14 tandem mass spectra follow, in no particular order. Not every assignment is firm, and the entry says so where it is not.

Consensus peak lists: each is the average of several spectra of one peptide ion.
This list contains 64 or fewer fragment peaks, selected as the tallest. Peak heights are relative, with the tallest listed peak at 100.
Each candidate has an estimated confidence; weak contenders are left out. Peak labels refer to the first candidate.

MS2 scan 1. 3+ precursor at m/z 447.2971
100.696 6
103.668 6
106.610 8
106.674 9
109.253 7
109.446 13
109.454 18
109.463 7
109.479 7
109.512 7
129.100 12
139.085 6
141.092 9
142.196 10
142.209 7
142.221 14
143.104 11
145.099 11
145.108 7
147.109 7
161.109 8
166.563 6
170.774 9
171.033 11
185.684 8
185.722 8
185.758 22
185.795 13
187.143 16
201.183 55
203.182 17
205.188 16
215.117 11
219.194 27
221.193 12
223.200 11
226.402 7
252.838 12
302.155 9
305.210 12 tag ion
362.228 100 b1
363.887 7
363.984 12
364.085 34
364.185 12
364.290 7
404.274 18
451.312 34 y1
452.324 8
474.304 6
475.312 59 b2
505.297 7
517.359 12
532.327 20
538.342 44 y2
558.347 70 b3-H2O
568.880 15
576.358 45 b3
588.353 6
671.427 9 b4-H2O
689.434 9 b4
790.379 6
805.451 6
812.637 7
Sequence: [iTRAQ8plex]-GITILSK[iTRAQ8plex]
ID confidence: secure, 99%
Formula: C47[13C]14H110N14[15N]2O16; Order taken from the database: none

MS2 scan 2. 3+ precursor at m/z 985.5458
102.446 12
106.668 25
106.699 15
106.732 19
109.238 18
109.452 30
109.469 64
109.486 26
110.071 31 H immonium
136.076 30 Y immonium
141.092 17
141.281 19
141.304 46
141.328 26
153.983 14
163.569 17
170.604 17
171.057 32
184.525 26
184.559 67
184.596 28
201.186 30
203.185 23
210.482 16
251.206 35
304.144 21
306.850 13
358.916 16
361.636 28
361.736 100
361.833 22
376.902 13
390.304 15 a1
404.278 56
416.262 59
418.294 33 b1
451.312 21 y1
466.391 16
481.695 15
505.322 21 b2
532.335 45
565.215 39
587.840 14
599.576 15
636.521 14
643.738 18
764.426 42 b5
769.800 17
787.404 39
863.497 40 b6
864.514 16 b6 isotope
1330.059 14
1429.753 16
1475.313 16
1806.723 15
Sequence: [iTRAQ8plex]-ISMAGVTTGNVGYLANAIHEVTK[iTRAQ8plex]
ID confidence: uncertain, 60%

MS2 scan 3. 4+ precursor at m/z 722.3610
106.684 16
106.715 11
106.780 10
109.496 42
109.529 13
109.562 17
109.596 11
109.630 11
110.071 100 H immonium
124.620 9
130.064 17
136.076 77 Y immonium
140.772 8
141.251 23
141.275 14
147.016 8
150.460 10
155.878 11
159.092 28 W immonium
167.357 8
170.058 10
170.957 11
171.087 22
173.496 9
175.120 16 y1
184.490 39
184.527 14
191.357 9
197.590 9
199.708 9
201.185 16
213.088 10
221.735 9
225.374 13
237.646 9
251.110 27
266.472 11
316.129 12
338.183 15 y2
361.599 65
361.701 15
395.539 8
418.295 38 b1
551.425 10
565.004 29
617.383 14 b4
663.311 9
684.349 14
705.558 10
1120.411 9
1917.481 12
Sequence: [iTRAQ8plex]-LGAAAVDMC[Carbamidomethyl]HVALGIAESYWEYR
ID confidence: uncertain, 60%

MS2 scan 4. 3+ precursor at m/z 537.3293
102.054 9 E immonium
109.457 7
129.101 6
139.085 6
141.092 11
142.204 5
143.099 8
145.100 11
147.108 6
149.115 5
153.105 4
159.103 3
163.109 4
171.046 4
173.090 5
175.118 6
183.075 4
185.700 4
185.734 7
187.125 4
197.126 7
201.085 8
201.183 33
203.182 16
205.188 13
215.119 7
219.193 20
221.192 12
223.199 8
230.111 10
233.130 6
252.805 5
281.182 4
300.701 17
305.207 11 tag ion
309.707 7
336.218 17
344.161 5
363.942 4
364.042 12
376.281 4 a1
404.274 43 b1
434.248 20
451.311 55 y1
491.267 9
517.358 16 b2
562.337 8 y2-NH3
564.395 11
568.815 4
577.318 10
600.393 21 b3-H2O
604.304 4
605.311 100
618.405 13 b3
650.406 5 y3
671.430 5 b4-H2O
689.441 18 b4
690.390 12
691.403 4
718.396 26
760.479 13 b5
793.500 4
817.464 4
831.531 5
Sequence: [iTRAQ8plex]-VITAAAEAQK[iTRAQ8plex]
ID confidence: secure, 99%
Formula: C57[13C]14H124N18[15N]2O21; Order taken from the database: A6-E7, A8-Q9

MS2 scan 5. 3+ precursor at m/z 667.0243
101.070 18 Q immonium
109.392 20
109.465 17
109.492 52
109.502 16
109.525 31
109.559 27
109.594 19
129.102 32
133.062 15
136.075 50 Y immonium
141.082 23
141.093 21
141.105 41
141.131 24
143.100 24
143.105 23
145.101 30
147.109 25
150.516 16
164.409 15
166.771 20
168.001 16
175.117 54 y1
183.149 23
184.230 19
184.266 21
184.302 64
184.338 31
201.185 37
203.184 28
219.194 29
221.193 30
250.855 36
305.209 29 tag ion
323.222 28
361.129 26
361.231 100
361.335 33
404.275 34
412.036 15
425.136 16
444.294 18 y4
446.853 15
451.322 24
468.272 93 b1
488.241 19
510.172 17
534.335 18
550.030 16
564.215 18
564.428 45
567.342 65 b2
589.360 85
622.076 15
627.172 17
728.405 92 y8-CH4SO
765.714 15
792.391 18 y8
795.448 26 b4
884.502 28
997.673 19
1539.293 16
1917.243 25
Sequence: [iTRAQ8plex]-YVLDQQGVGGSM[Oxidation]IGVR
ID confidence: probable, 90%
Formula: C79[13C]7H143N24[15N]O27S; Order taken from the database: L3-D4, Q5-V8, G9-M12, I13-V15

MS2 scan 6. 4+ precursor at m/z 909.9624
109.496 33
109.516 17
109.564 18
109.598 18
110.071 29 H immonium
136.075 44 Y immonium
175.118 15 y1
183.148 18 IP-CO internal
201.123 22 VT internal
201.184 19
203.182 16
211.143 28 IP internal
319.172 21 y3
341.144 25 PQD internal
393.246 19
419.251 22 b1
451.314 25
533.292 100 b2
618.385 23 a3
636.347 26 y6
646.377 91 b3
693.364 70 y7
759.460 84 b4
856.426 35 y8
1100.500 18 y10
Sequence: [iTRAQ8plex]-NNIIPLVTVFHWDTPQDLEDEYGGFLSGR
ID confidence: probable, 90%
Formula: C159[13C]7H246N41[15N]O50; Order taken from the database: P5-E19, D20-E21, G24-L26, S27-G28

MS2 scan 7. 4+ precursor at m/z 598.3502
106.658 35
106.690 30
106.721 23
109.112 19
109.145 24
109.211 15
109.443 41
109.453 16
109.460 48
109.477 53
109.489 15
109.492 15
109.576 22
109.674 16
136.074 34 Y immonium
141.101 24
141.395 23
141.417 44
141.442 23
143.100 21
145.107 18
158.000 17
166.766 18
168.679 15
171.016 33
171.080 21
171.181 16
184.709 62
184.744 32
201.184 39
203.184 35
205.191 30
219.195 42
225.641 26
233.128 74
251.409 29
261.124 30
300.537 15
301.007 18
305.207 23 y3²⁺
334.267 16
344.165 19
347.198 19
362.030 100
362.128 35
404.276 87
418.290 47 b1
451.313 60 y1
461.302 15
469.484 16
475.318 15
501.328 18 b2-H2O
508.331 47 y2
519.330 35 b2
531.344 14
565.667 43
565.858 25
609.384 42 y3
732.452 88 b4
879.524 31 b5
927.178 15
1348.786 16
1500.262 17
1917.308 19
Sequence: [iTRAQ8plex]-LTVNFVLPYTSELTGK[iTRAQ8plex]
ID confidence: probable, 90%
Formula: C97[13C]14H180N24[15N]2O31; Order taken from the database: V3-N4, V6-L13

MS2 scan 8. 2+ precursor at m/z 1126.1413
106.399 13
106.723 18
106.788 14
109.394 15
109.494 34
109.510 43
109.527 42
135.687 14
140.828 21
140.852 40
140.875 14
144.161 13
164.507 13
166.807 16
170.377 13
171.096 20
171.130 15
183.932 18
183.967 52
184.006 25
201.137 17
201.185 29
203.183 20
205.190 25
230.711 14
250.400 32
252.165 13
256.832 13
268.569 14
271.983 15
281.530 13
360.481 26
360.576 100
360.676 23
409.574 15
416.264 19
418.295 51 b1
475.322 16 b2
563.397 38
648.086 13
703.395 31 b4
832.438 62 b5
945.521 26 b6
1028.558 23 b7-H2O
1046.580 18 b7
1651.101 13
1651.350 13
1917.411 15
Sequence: [iTRAQ8plex]-IGNNEITILVNDAEK[iTRAQ8plex]
ID confidence: probable, 90%
Formula: C84[13C]14H167N25[15N]2O32; Order taken from the database: I8-K15

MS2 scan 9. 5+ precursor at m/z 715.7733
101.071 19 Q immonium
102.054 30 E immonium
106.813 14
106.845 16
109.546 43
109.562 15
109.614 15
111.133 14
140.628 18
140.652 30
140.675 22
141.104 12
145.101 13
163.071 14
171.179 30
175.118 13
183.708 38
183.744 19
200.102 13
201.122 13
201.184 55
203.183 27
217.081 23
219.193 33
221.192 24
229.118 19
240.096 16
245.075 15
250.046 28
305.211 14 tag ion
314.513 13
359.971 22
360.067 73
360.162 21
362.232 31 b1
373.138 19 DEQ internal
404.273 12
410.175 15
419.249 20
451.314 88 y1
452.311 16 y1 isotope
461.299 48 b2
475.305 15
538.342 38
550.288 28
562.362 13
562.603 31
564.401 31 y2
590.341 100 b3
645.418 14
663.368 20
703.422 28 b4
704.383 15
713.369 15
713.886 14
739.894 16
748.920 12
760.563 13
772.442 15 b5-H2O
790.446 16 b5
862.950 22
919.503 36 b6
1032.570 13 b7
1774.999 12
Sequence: [iTRAQ8plex]-GVELSELDEQVAQAFFDLENTNQELK[iTRAQ8plex]
ID confidence: probable, 90%
Formula: C143[13C]14H248N38[15N]2O54; Order taken from the database: D8-E24

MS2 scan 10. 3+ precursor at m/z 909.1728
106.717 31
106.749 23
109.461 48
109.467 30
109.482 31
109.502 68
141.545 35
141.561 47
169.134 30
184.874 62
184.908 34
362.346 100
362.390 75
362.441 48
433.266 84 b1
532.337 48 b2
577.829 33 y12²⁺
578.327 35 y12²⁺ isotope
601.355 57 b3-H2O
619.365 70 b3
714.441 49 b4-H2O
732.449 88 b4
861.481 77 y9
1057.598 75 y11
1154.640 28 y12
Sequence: [iTRAQ8plex]-QVSLPTATLDGPSPPVGALSSALSR
ID confidence: probable, 90%
Formula: C112[13C]7H201N32[15N]O39; Order taken from the database: P5-S13, P15-V16, G17-R25

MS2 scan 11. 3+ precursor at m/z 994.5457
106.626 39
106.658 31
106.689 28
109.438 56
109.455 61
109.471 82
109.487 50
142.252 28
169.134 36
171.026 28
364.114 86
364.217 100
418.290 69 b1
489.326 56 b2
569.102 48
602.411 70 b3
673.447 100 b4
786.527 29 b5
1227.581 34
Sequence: [iTRAQ8plex]-LALALGDENAVSMPVAAAANEAFK[iTRAQ8plex]
ID confidence: uncertain, 60%

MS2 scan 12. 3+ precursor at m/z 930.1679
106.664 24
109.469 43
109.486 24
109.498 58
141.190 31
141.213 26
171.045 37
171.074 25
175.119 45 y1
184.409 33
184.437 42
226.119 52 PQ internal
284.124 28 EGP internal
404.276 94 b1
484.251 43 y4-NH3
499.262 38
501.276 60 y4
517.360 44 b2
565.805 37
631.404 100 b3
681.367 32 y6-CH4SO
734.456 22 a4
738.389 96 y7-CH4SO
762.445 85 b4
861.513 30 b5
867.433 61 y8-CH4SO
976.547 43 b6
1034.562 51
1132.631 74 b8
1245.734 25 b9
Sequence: [iTRAQ8plex]-VLNMVDGVLLVVDSVEGPM[Oxidation]PQTR
ID confidence: probable, 90%
Formula: C114[13C]7H206N31[15N]O38S2; Order taken from the database: G7-V8, L10-M19, P20-T22

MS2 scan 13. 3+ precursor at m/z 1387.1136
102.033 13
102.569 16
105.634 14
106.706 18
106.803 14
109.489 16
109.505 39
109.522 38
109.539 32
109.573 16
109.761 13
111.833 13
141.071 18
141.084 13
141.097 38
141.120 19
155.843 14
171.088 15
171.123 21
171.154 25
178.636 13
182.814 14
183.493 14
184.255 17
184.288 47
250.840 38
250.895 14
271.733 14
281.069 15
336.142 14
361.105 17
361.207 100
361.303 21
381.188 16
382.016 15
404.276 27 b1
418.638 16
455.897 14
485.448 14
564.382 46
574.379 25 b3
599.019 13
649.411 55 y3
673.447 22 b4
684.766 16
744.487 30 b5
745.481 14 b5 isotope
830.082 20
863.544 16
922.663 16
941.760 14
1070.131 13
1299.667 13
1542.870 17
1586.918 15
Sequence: [iTRAQ8plex]-VGLVAPIDVVVQPGNTGLDPSQTSFFQVLNIPTK[iTRAQ8plex]
ID confidence: uncertain, 60%

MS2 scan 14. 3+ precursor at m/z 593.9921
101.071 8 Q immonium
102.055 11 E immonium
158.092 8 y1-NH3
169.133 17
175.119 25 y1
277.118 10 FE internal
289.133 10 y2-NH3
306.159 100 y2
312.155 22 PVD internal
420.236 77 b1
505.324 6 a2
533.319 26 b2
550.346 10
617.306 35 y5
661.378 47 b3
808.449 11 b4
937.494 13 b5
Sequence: [iTRAQ8plex]-DLQFELIPVDMR
ID confidence: secure, 99%
Formula: C73[13C]7H130N19[15N]O23S; Order taken from the database: P8-D10

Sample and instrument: Sampled organism(s): Arabidopsis thaliana. The technique used to fragment the peptides was HCD.